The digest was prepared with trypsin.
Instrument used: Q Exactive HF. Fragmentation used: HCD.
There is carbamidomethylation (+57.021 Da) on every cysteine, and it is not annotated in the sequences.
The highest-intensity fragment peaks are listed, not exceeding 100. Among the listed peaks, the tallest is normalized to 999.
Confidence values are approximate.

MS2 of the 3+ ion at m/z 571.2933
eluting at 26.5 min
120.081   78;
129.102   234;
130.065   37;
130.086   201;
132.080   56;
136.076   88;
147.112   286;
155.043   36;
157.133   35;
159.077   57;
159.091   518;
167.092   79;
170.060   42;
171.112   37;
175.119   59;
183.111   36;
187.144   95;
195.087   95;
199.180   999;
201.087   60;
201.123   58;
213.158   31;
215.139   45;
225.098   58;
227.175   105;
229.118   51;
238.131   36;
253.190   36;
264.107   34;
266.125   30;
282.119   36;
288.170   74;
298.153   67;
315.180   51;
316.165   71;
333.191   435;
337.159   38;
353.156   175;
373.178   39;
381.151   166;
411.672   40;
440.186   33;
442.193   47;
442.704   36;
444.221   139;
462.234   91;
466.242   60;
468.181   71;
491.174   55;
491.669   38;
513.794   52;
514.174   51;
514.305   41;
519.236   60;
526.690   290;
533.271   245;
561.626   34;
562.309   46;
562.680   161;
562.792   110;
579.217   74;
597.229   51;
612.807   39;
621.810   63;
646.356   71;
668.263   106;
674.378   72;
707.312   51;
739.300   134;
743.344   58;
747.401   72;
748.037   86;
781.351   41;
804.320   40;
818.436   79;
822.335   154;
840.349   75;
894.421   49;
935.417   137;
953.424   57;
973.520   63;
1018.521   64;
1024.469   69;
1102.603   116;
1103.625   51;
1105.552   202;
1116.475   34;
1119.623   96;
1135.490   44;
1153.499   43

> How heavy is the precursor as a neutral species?
From (m/z − 1.00728) × 3 we get 1710.858 Da.

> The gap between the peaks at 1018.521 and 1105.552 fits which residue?
The spacing of 87.031 matches serine (S), whose residue mass is 87.032.

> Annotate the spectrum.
[(147.11, "y1"), (333.19, "y2"), (462.23, "y3"), (533.27, "y4"), (646.36, "y5"), (747.40, "y6"), (818.44, "y7"), (1018.52, "y9"), (1105.55, "y10"), (621.81, "y11^2"), (743.34, "y14^2"), (227.18, "b2"), (894.42, "b9"), (129.10, "y1-H2O"), (130.09, "y1-NH3"), (315.18, "y2-H2O"), (316.17, "y2-NH3"), (444.22, "y3-H2O"), (612.81, "y11-H2O^2"), (199.18, "a2"), (167.09, "int(GH-CO)"), (187.14, "int(TI-CO)"), (195.09, "int(GH)"), (201.09, "int(EA)"), (201.12, "int(ID-CO)"), (215.14, "int(TI)"), (225.10, "int(HS)"), (229.12, "int(ID)"), (264.11, "int(GHS-H2O)"), (266.13, "int(AGH)"), (282.12, "int(GHS)"), (353.16, "int(AGHS)"), (381.15, "int(DAGH)"), (159.09, "imm(W)")]

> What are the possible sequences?
LIDAGHSEAATIAEWK
Confidence in the match: secure

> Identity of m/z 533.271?
m/z 533.271 is identified as y4, representing the last 4 residues (AEWK), charge 1+.

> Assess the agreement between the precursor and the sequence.
That is an error of +0.2 ppm, since the calculated m/z is 571.2932.